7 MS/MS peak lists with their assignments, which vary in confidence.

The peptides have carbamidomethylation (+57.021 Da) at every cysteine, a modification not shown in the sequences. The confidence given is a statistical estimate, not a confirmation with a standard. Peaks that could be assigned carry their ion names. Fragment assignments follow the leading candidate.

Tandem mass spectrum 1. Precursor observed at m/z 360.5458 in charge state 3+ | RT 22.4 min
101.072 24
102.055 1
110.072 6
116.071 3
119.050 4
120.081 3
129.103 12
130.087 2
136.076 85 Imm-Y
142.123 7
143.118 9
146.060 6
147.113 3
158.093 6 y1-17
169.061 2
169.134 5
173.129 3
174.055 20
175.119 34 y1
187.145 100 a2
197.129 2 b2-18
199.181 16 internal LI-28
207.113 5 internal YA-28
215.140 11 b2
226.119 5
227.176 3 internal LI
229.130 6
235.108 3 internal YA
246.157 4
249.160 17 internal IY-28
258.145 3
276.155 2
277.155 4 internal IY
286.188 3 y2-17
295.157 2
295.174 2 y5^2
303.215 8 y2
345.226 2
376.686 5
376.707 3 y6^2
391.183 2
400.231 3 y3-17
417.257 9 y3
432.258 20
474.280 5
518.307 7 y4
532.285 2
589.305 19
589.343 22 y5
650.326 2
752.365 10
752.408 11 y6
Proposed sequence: TLIYATNKR [confident]

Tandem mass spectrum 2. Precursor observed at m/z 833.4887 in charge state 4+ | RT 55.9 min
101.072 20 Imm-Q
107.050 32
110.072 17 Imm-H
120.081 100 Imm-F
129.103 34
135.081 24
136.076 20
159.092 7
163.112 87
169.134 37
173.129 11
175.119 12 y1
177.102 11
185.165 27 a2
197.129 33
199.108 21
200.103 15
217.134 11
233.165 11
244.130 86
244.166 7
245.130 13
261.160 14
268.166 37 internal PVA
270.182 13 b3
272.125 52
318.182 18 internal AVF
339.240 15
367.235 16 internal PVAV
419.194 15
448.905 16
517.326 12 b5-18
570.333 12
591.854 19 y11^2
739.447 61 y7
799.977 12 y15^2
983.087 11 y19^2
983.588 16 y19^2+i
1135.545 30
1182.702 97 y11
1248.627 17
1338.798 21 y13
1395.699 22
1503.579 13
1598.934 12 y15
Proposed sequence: VLGKHVSLEGFAQPVAVFLGVPFAKPPLGSLR [fairly confident]

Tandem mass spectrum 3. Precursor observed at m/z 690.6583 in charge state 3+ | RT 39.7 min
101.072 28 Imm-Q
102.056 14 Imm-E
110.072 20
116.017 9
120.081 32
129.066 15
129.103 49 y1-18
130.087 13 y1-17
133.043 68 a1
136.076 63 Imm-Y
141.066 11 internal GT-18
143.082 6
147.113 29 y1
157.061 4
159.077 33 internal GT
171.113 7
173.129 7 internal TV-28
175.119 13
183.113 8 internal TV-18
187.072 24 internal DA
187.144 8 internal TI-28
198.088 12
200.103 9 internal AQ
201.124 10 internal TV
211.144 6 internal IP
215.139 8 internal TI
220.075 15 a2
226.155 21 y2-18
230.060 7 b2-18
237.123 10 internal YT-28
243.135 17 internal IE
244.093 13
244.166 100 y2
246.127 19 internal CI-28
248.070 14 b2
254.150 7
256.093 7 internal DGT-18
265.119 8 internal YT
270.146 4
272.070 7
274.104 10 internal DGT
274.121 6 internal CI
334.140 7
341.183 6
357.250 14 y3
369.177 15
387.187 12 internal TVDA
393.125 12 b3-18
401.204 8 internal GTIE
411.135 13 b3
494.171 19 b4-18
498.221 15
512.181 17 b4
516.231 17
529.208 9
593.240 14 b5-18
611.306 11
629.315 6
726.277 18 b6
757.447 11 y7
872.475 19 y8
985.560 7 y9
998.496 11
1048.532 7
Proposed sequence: CSYTVDAQCIDGTIEIPK [confident]

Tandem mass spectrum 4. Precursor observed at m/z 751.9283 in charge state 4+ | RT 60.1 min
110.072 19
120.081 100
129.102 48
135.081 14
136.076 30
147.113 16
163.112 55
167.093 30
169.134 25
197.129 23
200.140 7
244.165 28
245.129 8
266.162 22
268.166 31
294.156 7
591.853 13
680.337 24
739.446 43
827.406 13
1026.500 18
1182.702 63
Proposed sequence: none found

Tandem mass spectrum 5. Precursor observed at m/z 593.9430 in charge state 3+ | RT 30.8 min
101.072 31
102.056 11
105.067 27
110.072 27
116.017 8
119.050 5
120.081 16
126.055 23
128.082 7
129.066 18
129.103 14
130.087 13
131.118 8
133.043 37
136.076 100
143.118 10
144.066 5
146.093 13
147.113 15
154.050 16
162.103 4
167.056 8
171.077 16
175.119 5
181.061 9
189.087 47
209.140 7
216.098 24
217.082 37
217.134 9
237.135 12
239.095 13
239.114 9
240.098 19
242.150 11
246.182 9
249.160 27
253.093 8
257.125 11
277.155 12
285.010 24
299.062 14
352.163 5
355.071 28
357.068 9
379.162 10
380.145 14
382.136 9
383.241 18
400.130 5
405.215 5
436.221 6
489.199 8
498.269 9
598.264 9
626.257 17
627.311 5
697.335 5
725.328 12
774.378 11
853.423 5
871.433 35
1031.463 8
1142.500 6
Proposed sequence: unknown

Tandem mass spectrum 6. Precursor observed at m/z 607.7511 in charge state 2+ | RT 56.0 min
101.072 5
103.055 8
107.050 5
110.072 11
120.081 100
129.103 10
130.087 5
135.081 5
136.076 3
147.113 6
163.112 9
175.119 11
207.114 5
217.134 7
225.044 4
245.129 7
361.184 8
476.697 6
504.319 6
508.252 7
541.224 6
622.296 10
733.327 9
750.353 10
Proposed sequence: no reliable match

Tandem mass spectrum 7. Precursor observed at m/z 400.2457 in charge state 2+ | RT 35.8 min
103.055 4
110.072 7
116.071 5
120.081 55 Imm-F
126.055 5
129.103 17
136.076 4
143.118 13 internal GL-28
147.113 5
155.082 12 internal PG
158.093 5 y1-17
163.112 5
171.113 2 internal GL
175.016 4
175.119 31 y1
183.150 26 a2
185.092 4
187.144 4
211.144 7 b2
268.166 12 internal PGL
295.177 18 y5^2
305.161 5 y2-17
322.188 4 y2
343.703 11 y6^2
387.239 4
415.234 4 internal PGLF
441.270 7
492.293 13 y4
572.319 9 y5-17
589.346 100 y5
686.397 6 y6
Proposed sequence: LPPGLFR [fairly confident]

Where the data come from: Species: Equus caballus. The proteins underwent trypsin digestion. Which instrument? Q Exactive.